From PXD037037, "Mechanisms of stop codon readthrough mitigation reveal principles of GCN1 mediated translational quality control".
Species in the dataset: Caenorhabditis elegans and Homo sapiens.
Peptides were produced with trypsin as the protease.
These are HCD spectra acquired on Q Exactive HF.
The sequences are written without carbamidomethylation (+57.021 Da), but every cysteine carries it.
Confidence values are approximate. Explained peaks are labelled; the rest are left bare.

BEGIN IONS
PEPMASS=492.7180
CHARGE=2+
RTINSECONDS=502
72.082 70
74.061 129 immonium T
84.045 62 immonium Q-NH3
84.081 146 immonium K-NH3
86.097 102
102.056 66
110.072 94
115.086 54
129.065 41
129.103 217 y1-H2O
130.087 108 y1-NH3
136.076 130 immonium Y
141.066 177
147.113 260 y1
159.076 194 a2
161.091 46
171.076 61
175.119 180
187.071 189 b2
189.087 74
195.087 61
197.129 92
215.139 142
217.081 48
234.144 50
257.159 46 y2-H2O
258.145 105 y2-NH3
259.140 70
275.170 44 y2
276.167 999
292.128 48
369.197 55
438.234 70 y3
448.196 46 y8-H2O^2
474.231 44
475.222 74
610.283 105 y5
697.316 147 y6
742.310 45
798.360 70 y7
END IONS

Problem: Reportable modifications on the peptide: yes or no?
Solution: No modifications to list.

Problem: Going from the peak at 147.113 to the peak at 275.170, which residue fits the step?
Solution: That is a gap of 128.057, so it matches glutamine (Q) (residue mass 128.059).

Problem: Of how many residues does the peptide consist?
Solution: Residue count: 9.

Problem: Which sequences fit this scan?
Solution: ADTSGDYQK 0.99

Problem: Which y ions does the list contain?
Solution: y1, y2, y3, y5, y6 and y7.

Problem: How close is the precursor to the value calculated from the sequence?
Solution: Computed m/z 492.7171, giving +1.9 ppm error.

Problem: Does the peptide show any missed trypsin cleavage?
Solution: Count: 0.